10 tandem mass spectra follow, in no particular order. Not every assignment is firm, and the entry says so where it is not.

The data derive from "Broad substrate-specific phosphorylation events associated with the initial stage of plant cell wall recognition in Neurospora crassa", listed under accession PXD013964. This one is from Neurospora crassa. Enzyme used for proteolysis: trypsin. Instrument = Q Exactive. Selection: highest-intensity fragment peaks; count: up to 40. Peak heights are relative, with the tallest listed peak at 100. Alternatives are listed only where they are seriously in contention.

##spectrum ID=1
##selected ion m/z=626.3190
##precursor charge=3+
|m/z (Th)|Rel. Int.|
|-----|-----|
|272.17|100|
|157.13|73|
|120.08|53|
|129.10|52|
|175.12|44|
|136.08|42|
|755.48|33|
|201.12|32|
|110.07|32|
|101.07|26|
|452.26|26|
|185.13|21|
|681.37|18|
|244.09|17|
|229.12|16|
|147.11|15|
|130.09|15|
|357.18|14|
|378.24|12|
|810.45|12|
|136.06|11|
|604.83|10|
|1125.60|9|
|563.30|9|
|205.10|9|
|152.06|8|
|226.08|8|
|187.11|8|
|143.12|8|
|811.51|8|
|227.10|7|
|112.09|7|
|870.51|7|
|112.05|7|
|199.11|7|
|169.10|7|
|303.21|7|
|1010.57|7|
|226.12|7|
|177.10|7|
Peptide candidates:
1. ALQDIIDSLTKEPT(ph)PR - 0.95
PTMs: phosphorylation on T14
Organism: Neurospora crassa
Matched peaks: 101.07: immonium Q, 112.09: immonium R-NH3, 157.13: a2+, 175.12: y1+, 185.13: b2+, 227.10: y3++, 272.17: y2+, 357.18: internal LQD, 452.26: y4-H3PO4+, 563.30: y10-H3PO4++, 810.45: y7-H3PO4+, 1010.57: y9-H3PO4+, 1125.60: y10-H3PO4+

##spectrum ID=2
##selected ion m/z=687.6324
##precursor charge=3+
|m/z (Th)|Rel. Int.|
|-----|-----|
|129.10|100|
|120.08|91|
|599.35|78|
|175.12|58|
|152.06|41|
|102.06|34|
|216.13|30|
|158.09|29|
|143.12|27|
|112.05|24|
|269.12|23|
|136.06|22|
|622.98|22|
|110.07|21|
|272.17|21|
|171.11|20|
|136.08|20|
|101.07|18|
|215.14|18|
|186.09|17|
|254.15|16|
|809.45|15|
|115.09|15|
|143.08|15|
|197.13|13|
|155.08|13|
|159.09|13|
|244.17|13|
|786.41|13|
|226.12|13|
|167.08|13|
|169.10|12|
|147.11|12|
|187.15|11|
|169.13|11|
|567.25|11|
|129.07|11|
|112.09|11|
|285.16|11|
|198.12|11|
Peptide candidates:
1. SKS(ph)IAAASDGAGGGFHGTM(ox)SR - 0.25
2. SKSIAAAS(ph)DGAGGGFHGTM(ox)SR - 0.20
3. S(ph)KSIAAASDGAGGGFHGTM(ox)SR - 0.10
Localization is not certain.
Matched peaks for the first candidate: 110.07: immonium H, 112.09: immonium R-NH3, 120.08: immonium F, 143.08: b3-H3PO4++, 158.09: y1-NH3+, 175.12: y1+, 186.09: internal GAG, 198.12: b2-H2O+, 216.13: b2+, 285.16: b3-H3PO4+, 567.25: b5+

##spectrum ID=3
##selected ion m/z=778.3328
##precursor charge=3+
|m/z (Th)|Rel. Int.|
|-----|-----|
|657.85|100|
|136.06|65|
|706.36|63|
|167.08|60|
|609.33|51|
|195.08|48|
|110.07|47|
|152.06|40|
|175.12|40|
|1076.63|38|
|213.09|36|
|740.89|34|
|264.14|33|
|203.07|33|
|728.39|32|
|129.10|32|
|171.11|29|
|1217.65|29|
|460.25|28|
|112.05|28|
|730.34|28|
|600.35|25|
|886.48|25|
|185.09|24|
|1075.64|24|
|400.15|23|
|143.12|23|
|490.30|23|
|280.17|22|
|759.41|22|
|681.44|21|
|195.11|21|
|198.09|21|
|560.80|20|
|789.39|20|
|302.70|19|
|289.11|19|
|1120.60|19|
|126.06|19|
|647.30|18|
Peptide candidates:
1. SDSQVS(ph)APS(ph)PPPHSQAPGGLTR - 0.45
2. SDS(ph)QVSAPS(ph)PPPHSQAPGGLTR - 0.35
3. S(ph)DSQVSAPS(ph)PPPHSQAPGGLTR - 0.05
Localization is not certain.
Organism: Neurospora crassa
Matched peaks for the first candidate: 110.07: immonium H, 175.12: y1+, 203.07: b2+, 400.15: b4-H2O+, 560.80: y11++, 600.35: y6+, 609.33: y12++, 657.85: y13++, 740.89: y15-H3PO4++, 886.48: y9+, 1120.60: y11+, 1217.65: y12+

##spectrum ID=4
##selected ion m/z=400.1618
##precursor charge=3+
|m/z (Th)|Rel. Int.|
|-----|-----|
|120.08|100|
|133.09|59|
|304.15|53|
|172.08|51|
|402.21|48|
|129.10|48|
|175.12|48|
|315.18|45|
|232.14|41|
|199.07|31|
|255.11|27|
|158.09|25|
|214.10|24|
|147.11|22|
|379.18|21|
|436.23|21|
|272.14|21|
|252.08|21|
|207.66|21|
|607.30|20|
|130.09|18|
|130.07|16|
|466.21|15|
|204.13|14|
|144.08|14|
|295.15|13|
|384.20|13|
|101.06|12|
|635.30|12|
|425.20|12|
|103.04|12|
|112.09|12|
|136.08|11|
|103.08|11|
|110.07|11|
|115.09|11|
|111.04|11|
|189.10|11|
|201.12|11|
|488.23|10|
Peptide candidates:
1. DRFS(ph)FSM(ox)GR - 0.98
PTMs: phosphorylation on S4 and oxidation on M7
Organism: Neurospora crassa
Matched peaks: 112.09: immonium R-NH3, 120.08: immonium F, 158.09: y1-NH3+, 175.12: y1+, 232.14: y2+, 255.11: b2-NH3+, 272.14: b2+, 315.18: y3-CH4SO+, 379.18: y3+, 402.21: y4-CH4SO+, 466.21: y4+, 488.23: b4-H3PO4+, 635.30: b5-H3PO4+

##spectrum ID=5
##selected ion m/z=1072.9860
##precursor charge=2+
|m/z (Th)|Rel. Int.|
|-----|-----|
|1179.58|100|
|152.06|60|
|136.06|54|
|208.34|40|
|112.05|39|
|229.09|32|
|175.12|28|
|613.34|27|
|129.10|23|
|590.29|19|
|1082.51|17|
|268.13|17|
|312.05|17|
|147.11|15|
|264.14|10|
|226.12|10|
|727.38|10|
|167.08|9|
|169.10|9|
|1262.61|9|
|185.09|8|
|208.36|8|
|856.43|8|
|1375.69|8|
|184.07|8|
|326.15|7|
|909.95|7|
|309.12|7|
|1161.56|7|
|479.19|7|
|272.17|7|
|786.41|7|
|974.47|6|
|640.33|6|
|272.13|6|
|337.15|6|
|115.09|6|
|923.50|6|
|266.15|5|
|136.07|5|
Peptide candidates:
1. NNPSTSALT(ph)PPEENPVQNR - 0.95
PTMs: phosphorylation on T9
Organism: Neurospora crassa
Matched peaks: 167.08: internal PS-H2O, 175.12: y1+, 185.09: internal PS, 229.09: b2+, 309.12: b3-NH3+, 326.15: b3+, 590.29: y10++, 613.34: y5+, 727.38: y6+, 856.43: y7+, 909.95: y17-H3PO4++, 1179.58: y10+, 1262.61: y11-H3PO4+, 1375.69: y12-H3PO4+

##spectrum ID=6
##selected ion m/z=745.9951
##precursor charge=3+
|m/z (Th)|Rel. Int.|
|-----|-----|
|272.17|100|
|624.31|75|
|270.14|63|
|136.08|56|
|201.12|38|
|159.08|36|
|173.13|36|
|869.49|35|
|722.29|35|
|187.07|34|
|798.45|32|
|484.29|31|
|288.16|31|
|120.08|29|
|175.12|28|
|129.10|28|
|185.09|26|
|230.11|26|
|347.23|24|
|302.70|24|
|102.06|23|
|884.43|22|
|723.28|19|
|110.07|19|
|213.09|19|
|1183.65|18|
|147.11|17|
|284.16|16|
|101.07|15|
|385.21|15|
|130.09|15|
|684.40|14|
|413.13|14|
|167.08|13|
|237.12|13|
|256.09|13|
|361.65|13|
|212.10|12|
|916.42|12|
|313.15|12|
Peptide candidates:
1. DASPS(ph)EDAAEGGSLANSIHSLK - 0.50
2. DAS(ph)PSEDAAEGGSLANSIHSLK - 0.35
Localization is not certain.
Organism: Neurospora crassa
Matched peaks for the first candidate: 102.06: immonium E, 110.07: immonium H, 129.10: y1-H2O+, 130.09: y1-NH3+, 147.11: y1+, 159.08: a2+, 187.07: b2+, 256.09: b3-H2O+, 347.23: y3+, 484.29: y4+, 684.40: y6+, 798.45: y7+, 869.49: y8+, 884.43: y18-H3PO4++, 1183.65: y12+

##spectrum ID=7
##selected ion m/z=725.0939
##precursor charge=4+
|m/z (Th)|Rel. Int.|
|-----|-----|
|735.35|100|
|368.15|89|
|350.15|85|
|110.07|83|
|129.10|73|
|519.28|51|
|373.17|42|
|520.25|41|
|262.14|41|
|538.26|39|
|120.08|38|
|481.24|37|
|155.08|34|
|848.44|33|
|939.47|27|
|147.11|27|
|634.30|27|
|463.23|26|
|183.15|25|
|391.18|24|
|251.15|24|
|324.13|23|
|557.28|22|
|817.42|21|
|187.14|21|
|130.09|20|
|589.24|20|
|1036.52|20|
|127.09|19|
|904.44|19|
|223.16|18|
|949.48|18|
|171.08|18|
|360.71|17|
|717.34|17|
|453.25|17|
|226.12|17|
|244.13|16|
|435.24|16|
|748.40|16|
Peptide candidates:
1. ETHLGPLSSPFSRS(ph)PSTSTITDKEDK - 0.45
2. ETHLGPLSS(ph)PFSRSPSTSTITDKEDK - 0.15
3. ETHLGPLSSPFSRSPS(ph)TSTITDKEDK - 0.10
4. ETHLGPLSSPFS(ph)RSPSTSTITDKEDK - 0.10
Localization is not certain.
Organism: Neurospora crassa
Matched peaks for the first candidate: 110.07: immonium H, 120.08: immonium F, 127.09: internal GP-CO, 129.10: y1-H2O+, 130.09: y1-NH3+, 147.11: y1+, 155.08: internal GP, 223.16: internal HL-CO, 244.13: y2-H2O+, 251.15: internal HL, 262.14: y2+, 350.15: b3-H2O+, 368.15: b3+, 373.17: y3-H2O+, 391.18: y3+, 453.25: a4+, 463.23: b4-H2O+, 481.24: b4+, 519.28: y4+, 520.25: b5-H2O+, 538.26: b5+, 634.30: y5+, 717.34: y6-H2O+, 735.35: y6+, 748.40: b7+, 817.42: b8-H2O+, 848.44: y7+, 939.47: y17-H3PO4++, 949.48: y8+, 1036.52: y9+

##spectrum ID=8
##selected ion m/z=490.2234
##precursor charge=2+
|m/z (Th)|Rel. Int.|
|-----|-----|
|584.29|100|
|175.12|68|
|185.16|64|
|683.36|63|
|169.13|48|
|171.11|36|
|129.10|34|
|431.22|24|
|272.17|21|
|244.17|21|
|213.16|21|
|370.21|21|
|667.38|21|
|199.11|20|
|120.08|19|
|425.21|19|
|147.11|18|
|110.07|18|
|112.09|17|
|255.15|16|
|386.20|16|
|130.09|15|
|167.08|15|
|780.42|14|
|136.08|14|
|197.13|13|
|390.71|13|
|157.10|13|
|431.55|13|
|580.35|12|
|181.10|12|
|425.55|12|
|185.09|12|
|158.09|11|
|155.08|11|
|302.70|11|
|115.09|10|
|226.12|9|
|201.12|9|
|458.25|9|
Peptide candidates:
1. TPVGS(ph)WPR - 0.99
PTMs: phosphorylation on S5
Organism: Neurospora crassa
Matched peaks: 112.09: immonium R-NH3, 129.10: internal VG-CO, 157.10: internal VG, 158.09: y1-NH3+, 169.13: internal PV-CO, 171.11: a2+, 175.12: y1+, 181.10: b2-H2O+, 197.13: internal PV, 199.11: b2+, 255.15: y2-NH3+, 272.17: y2+, 390.71: y7-H3PO4++, 458.25: y3+, 584.29: y5-H3PO4+, 683.36: y6-H3PO4+, 780.42: y7-H3PO4+

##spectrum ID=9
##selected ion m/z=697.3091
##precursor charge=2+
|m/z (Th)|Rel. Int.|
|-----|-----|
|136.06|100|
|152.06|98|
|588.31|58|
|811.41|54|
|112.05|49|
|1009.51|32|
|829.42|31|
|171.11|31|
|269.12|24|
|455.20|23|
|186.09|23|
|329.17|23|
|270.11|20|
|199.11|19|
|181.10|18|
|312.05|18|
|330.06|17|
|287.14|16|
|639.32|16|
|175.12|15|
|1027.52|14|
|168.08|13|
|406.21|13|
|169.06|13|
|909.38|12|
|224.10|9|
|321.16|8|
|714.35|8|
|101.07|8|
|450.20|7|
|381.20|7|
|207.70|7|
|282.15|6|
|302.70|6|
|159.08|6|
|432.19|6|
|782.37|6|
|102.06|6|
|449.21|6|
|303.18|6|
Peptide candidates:
1. QGTPTPGS(ph)PSTQR - 0.99
PTMs: phosphorylation on S8
Organism: Neurospora crassa
Matched peaks: 101.07: a1+, 159.08: internal GT, 168.08: b2-H2O+, 169.06: b2-NH3+, 171.11: internal TP-CO, 175.12: y1+, 181.10: internal TP-H2O, 186.09: b2+, 199.11: internal TP, 269.12: b3-H2O+, 270.11: b3-NH3+, 287.14: b3+, 303.18: y2+, 329.17: y6-H3PO4++, 406.21: y8-H3PO4++, 455.20: y8++, 588.31: y5+, 639.32: b7+, 714.35: y7-H3PO4+, 811.41: y8-H3PO4+, 909.38: y8+, 1009.51: y10-H3PO4+

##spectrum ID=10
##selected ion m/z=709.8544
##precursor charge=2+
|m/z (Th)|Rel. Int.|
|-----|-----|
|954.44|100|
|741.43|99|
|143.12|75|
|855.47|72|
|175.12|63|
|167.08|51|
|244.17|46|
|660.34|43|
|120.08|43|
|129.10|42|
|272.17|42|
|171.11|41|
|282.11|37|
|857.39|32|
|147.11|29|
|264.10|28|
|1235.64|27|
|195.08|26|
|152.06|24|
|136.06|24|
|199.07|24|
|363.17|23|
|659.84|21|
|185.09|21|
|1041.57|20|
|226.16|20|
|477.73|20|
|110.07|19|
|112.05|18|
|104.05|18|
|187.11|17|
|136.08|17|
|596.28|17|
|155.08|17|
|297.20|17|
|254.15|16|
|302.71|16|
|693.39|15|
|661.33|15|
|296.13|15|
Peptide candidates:
1. IS(ph)PSVNPASTLPR - 0.90
PTMs: phosphorylation on S2
Organism: Neurospora crassa
Matched peaks: 175.12: y1+, 272.17: y2+, 741.43: y7+, 855.47: y8+, 1041.57: y10+